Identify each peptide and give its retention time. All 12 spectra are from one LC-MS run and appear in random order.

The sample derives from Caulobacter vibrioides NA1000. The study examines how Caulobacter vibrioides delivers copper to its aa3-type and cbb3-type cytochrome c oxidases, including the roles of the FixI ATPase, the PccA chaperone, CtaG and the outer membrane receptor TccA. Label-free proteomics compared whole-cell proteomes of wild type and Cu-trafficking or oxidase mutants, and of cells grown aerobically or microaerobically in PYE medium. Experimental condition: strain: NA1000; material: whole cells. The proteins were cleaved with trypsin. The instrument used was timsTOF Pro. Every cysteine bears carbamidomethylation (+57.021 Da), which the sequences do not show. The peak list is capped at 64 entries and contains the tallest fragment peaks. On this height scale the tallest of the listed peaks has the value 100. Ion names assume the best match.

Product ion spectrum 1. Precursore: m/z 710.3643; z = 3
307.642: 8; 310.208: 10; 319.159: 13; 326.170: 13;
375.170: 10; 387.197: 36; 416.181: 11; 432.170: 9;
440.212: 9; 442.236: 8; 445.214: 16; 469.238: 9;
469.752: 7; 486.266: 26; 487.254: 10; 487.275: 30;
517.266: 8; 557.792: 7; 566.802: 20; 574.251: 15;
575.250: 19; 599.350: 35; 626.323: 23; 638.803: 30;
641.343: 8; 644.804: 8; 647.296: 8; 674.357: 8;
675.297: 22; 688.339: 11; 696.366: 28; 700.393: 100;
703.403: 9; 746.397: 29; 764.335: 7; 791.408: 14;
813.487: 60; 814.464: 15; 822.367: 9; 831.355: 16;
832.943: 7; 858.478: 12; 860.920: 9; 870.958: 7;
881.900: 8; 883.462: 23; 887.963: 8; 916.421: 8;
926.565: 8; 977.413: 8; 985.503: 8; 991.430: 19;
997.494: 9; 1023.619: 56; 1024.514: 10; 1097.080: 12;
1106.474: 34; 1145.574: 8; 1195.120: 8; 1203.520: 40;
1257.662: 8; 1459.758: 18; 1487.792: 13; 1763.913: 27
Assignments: int(DPL) = 326.170 | y3+ = 387.197 | b4+ = 445.214 | y4-NH3+ = 469.238 | y4+ = 486.266 | b5+ = 574.251 | y5+ = 599.350 | b6+ = 675.297 | y6+ = 700.393 | y7+ = 813.487 | b8-H2O+ = 831.355 | y8+ = 926.565 | b10+ = 991.430 | y9+ = 1023.619 | b11+ = 1106.474 | b12+ = 1203.520
Shortlist:
  PEFAETSSAADPLITLVPDR: 99%
RT (min): 43.7

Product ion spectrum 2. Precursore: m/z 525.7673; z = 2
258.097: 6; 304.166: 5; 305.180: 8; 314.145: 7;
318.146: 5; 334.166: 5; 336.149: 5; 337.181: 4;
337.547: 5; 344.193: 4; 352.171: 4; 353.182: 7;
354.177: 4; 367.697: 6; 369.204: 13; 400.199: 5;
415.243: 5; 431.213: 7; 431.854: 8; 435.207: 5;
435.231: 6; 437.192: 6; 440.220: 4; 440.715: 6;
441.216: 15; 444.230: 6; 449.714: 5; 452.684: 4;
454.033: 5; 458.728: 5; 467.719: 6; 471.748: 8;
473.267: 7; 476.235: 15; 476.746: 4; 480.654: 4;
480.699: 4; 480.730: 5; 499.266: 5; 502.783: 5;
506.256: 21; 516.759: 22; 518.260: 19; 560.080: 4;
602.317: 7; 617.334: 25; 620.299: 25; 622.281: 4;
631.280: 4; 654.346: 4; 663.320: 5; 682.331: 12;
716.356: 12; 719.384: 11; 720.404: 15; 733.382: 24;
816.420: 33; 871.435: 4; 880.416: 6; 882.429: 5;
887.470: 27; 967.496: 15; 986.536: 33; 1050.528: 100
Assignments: b3+ = 318.146 | y3-NH3+ = 352.171 | y7++ = 440.715 | y8-CH4SO++ = 444.230 | y8-NH3++ = 467.719 | y8++ = 476.235 | y4+ = 506.256 | precursor-H2O++ = 516.759 | y5+ = 620.299 | b6+ = 682.331 | y6-NH3+ = 716.356 | y6+ = 733.382 | y7-CH4SO+ = 816.420 | y7+ = 880.416 | precursor+ = 1050.528
Shortlist:
  VAM(ox)LNHHGR: 99%
RT (min): 10.4

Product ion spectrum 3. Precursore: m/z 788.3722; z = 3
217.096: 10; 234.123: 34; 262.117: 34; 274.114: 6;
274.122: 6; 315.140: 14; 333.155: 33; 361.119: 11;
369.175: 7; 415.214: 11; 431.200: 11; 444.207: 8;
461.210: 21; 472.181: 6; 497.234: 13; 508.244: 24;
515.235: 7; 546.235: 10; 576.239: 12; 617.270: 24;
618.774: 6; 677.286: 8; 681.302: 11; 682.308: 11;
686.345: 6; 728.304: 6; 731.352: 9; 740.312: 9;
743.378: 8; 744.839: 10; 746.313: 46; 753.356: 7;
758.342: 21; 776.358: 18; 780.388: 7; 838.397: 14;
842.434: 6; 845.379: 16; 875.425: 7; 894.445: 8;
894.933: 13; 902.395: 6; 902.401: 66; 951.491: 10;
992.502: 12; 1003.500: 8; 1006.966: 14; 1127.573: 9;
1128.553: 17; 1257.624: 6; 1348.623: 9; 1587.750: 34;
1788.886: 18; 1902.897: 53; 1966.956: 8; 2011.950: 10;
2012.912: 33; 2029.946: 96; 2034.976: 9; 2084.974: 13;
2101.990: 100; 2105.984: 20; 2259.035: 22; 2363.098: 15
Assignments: a2+ = 234.123 | b2+ = 262.117 | b3-H2O+ = 315.140 | b3+ = 333.155 | int(CAE) = 361.119 | y3+ = 431.200 | int(QDTV) = 444.207 | b4+ = 461.210 | y9++ = 508.244 | y4+ = 546.235 | b5+ = 576.239 | y5+ = 617.270 | b6+ = 677.286 | y6-H2O+ = 728.304 | y13++ = 744.839 | y6+ = 746.313 | b7-H2O+ = 758.342 | b7+ = 776.358 | y7+ = 845.379 | b8+ = 875.425 | y16++ = 894.445 | y8+ = 902.401 | y9-CH4SO+ = 951.491 | y18-H2O++ = 1006.966 | y10+ = 1128.553 | y11+ = 1257.624 | b12+ = 1348.623 | y14+ = 1587.750 | y17+ = 1902.897 | y18-CH4SO+ = 1966.956 | y18-H2O+ = 2012.912 | y19-NH3+ = 2084.974 | y19+ = 2101.990 | precursor+ = 2363.098
Shortlist:
  NFAQDTVVCAEILGVEADM(ox)HK: 99%
RT (min): 40.3

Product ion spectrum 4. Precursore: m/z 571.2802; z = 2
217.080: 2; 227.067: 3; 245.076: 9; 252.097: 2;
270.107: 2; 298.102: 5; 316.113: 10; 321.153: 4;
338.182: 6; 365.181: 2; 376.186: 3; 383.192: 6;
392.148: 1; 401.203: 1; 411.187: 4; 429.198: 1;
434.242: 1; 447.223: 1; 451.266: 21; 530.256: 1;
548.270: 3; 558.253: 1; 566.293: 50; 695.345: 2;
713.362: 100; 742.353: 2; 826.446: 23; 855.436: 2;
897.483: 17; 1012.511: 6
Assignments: a2+ = 217.080 | b2-H2O+ = 227.067 | b2+ = 245.076 | b3-H2O+ = 298.102 | b3+ = 316.113 | y2-NH3+ = 321.153 | y2+ = 338.182 | int(LFD) = 376.186 | a4+ = 401.203 | b4-H2O+ = 411.187 | b4+ = 429.198 | y3-NH3+ = 434.242 | int(DALF) = 447.223 | y3+ = 451.266 | b5-H2O+ = 558.253 | y4+ = 566.293 | y5-H2O+ = 695.345 | y5+ = 713.362 | y6+ = 826.446 | y7+ = 897.483 | y8+ = 1012.511
Shortlist:
  EDALFDIYR: 99%
RT (min): 39.3

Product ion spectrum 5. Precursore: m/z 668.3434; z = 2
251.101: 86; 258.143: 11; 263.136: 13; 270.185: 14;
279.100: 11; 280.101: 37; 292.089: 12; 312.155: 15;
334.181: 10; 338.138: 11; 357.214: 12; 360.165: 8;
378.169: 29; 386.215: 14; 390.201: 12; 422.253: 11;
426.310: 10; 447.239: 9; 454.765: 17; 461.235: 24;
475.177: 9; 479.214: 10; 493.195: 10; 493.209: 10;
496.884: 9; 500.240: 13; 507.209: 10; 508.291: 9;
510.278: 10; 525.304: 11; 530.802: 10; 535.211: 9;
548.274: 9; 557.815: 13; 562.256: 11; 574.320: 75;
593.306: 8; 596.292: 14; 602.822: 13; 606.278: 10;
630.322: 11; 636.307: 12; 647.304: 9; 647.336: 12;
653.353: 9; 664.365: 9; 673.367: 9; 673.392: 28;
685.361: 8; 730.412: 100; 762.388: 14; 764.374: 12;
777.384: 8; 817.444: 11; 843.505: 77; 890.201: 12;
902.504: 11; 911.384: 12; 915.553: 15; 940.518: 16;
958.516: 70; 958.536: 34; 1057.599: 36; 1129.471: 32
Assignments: a2+ = 251.101 | y2-NH3+ = 258.143 | int(LGV) = 270.185 | b2+ = 279.100 | b3+ = 378.169 | y3+ = 390.201 | y8++ = 422.253 | y4+ = 461.235 | b4-H2O+ = 475.177 | b4+ = 493.195 | y5+ = 574.320 | b5+ = 606.278 | y6+ = 673.392 | y7+ = 730.412 | y8+ = 843.505 | y9-H2O+ = 940.518 | y9+ = 958.516 | y10+ = 1057.599
Shortlist:
  DYVDLGVLADQK: 99%
RT (min): 38.6

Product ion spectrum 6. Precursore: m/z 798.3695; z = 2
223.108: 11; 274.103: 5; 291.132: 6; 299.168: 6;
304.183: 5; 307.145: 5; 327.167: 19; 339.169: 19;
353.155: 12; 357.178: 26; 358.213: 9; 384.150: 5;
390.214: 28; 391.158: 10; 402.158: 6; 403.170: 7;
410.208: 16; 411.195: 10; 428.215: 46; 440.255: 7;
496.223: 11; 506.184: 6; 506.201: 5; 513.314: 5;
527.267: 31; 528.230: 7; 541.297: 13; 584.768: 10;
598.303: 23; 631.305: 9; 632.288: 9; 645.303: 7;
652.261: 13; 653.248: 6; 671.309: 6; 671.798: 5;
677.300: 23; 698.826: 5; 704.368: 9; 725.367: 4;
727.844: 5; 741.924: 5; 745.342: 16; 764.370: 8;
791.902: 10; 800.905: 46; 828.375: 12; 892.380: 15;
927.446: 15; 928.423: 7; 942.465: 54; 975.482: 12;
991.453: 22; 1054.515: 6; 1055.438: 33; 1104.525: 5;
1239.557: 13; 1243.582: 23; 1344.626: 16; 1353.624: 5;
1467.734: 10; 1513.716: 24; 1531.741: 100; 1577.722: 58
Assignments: b3-H2O+ = 339.169 | int(AHSG) = 353.155 | b3+ = 357.178 | y4+ = 390.214 | b4-H2O+ = 410.208 | b4-NH3+ = 411.195 | b4+ = 428.215 | y9-CH4SO++ = 496.223 | y5+ = 527.267 | y9++ = 528.230 | b5+ = 541.297 | y10++ = 584.768 | y6+ = 598.303 | y12++ = 677.300 | b6+ = 704.368 | y7+ = 745.342 | y8-CH4SO+ = 828.375 | y8+ = 892.380 | y9+ = 1055.438 | y10-CH4SO+ = 1104.525 | y11+ = 1239.557 | y12+ = 1353.624
Shortlist:
  EINAIYM(ox)M(ox)AHSGAR: 99%
RT (min): 23.3

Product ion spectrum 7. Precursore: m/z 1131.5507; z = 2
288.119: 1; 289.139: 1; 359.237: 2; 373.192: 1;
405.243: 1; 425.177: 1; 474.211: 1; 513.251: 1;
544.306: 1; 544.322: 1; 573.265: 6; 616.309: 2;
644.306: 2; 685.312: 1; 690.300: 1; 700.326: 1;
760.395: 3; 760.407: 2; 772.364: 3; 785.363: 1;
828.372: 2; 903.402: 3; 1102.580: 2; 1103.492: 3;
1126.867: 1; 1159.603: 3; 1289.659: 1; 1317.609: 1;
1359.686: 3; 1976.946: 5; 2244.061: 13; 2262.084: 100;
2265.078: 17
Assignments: y3+ = 359.237 | b3+ = 373.192 | y5+ = 544.322 | b5+ = 573.265 | a6+ = 616.309 | b6+ = 644.306 | y7+ = 760.395 | b7+ = 772.364 | b8+ = 903.402 | y11+ = 1102.580 | b10+ = 1103.492 | y12+ = 1159.603 | y14+ = 1359.686 | y20+ = 1976.946 | precursor+ = 2262.084
Shortlist:
  WVSEAAQMAEGGATLSEGQLAR: 99%
RT (min): 37.4

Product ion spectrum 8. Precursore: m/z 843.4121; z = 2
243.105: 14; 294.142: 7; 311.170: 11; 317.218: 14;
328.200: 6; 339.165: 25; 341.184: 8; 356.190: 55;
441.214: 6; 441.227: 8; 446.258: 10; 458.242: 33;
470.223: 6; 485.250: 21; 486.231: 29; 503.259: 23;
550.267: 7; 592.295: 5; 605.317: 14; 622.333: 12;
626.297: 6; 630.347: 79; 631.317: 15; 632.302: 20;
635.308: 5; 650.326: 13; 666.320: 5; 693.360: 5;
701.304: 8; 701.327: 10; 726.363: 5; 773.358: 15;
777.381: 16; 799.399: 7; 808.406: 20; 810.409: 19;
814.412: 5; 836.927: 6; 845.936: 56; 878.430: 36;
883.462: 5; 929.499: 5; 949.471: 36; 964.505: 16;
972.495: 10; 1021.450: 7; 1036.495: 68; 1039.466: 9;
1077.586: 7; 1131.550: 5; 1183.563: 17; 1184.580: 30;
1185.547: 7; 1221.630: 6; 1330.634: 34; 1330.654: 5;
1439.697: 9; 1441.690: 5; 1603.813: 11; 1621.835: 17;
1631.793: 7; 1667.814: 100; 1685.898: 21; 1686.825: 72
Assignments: b2+ = 243.105 | y3+ = 317.218 | a3+ = 328.200 | b3-NH3+ = 339.165 | b3+ = 356.190 | y4+ = 446.258 | b4-H2O+ = 485.250 | b4-NH3+ = 486.231 | b4+ = 503.259 | y11++ = 592.295 | a5+ = 622.333 | y6+ = 630.347 | b5+ = 650.326 | y7+ = 777.381 | b7+ = 808.406 | y8+ = 878.430 | y9+ = 949.471 | y10-CH4SO+ = 972.495 | y10+ = 1036.495 | b9-NH3+ = 1039.466 | y11+ = 1183.563 | y12+ = 1330.634
Shortlist:
  QNLFFSATM(ox)PSEIGK: 99%
RT (min): 38.3

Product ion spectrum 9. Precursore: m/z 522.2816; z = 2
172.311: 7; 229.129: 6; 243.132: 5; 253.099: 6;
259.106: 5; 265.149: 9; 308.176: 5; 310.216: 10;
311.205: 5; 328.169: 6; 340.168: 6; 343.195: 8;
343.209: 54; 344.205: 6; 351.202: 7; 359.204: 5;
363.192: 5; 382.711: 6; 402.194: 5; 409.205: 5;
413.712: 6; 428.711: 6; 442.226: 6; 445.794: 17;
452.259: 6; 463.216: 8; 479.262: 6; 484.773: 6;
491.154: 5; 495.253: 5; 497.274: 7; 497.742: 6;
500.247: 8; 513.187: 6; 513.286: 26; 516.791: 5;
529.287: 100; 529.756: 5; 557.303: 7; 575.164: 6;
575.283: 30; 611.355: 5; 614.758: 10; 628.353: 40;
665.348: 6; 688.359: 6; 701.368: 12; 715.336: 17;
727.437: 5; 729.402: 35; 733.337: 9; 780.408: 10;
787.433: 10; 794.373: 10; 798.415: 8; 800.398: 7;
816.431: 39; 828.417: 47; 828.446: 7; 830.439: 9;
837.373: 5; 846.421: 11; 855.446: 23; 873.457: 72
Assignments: y2-NH3+ = 229.129 | y3+ = 343.209 | y9-H2O++ = 484.773 | b6-H2O+ = 497.274 | precursor-H2O++ = 513.286 | y4+ = 529.287 | y5+ = 628.353 | b7+ = 701.368 | y6+ = 729.402 | b8-H2O+ = 780.408 | b8+ = 798.415 | y7+ = 816.431 | y8-H2O+ = 855.446 | y8+ = 873.457
Shortlist:
  GLGSTVWPAR: 90%
RT (min): 32.7

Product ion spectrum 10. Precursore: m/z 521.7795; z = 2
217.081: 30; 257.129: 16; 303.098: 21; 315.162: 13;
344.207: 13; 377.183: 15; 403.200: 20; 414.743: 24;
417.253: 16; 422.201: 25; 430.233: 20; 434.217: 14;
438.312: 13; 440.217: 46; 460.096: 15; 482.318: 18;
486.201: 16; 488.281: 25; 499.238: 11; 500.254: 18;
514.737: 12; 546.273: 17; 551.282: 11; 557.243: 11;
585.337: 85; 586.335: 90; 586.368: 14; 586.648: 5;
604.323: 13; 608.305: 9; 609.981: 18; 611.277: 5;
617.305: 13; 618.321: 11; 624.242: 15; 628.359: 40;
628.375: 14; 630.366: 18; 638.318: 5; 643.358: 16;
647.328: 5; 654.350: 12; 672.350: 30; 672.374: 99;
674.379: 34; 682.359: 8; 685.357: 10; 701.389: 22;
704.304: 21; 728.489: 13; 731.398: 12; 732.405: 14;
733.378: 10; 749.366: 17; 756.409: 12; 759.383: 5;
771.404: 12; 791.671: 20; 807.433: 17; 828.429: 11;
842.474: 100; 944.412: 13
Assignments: y3+ = 417.253 | b5-H2O+ = 440.217 | y4+ = 488.281 | y5+ = 585.337 | b7-H2O+ = 608.305 | y6-H2O+ = 654.350 | y6+ = 672.374 | y8+ = 842.474
Shortlist:
  EAGLSPAELR: 99%
RT (min): 28.1

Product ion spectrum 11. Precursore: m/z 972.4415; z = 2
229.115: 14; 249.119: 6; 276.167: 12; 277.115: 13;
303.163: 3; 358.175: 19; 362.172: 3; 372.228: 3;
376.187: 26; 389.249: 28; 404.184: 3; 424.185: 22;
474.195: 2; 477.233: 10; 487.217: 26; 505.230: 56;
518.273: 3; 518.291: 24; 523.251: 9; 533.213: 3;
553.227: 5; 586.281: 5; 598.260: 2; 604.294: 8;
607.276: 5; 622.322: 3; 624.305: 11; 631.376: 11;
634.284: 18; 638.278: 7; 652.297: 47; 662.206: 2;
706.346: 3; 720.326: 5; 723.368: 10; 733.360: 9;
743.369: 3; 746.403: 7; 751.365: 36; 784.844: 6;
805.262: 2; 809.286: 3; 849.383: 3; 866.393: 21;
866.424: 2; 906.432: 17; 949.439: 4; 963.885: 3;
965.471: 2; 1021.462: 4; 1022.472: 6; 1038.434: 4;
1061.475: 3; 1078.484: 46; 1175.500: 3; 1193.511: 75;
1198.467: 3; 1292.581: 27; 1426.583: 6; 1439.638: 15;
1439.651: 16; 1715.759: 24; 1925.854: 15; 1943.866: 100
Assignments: b2+ = 229.115 | y2+ = 276.167 | b3-H2O+ = 358.175 | int(FVD) = 362.172 | y3-NH3+ = 372.228 | b3+ = 376.187 | y3+ = 389.249 | int(FEF) = 424.185 | a4+ = 477.233 | b4-H2O+ = 487.217 | b4+ = 505.230 | y4+ = 518.291 | int(VFEF) = 523.251 | a5+ = 624.305 | y5+ = 631.376 | b5-H2O+ = 634.284 | y11-NH3++ = 638.278 | b5+ = 652.297 | y12++ = 720.326 | a6+ = 723.368 | b6-H2O+ = 733.360 | y6+ = 746.403 | b6+ = 751.365 | y13++ = 784.844 | y14-H2O++ = 849.383 | b7+ = 866.393 | y7+ = 906.432 | y8+ = 1021.462 | b9+ = 1038.434 | y9+ = 1078.484 | y10-H2O+ = 1175.500 | y10+ = 1193.511 | b10+ = 1198.467 | y11+ = 1292.581 | b12+ = 1426.583 | y12+ = 1439.651 | y14+ = 1715.759 | precursor+ = 1943.866
Shortlist:
  EVFEFVDGDCDLEITR: 99%
RT (min): 41.4

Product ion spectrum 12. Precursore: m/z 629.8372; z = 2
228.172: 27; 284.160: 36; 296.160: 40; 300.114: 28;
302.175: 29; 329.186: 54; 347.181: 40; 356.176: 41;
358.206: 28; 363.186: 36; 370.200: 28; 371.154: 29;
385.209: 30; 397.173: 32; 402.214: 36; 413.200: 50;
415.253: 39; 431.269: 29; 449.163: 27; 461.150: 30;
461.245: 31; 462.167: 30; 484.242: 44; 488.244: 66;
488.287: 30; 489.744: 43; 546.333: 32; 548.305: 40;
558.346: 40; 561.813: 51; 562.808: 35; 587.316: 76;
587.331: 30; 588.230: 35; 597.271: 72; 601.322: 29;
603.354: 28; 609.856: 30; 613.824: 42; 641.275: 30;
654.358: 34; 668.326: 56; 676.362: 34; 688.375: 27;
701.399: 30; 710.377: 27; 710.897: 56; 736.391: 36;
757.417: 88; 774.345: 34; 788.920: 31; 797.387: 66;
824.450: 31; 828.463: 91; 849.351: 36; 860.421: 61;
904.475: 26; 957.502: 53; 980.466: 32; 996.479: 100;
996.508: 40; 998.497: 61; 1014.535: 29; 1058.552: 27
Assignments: b3-H2O+ = 284.160 | b3+ = 302.175 | b4-H2O+ = 413.200 | b5-H2O+ = 484.242 | y4+ = 488.244 | y5+ = 587.316 | b7-H2O+ = 654.358 | y7+ = 757.417 | y8+ = 828.463 | y9+ = 957.502 | y10+ = 1058.552
Shortlist:
  SLTEAGLVPSER: 99%
RT (min): 30.6